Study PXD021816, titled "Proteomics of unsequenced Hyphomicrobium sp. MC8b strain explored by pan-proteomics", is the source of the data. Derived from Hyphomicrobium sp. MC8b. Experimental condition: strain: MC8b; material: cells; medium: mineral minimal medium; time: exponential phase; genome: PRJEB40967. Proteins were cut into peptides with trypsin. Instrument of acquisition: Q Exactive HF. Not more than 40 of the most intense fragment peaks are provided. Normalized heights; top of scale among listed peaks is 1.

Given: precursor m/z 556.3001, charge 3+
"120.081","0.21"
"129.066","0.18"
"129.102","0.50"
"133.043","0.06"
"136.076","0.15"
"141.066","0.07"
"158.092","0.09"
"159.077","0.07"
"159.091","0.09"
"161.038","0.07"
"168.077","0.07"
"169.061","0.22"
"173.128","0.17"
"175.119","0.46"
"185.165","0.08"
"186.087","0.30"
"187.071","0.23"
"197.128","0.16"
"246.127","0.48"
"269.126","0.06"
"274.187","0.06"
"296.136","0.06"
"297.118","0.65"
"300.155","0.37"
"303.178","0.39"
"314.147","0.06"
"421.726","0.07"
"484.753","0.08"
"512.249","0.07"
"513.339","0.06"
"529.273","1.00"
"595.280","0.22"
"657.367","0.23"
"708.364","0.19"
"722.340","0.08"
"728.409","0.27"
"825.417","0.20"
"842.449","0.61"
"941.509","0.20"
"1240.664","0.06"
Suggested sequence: QGQIGELVNAKPEQR (99%)
PTMs: none; Molecular formula: C70H119N23O24; Error: -0.8 ppm; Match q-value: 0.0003; Observed mass: 1665.878 Da; Stretches of unproven order: Q1-G2, G5-L7, P12-E13
Fragment ions: 158.09 = a2+, 159.08 = int GE-CO, 168.08 = b2-H2O+, 169.06 = b2-NH3+, 175.12 = y1+, 186.09 = b2+, 187.07 = int GE, 296.14 = b3-H2O+, 297.12 = b3-NH3+, 300.16 = int IGE, 303.18 = y2+, 314.15 = b3+, 421.73 = y7++, 512.25 = y4-NH3+, 529.27 = y4+, 595.28 = b6-H2O+, 657.37 = y5+, 708.36 = b7-H2O+, 728.41 = y6+, 825.42 = y7-NH3+, 842.45 = y7+, 941.51 = y8+, 1240.66 = y11+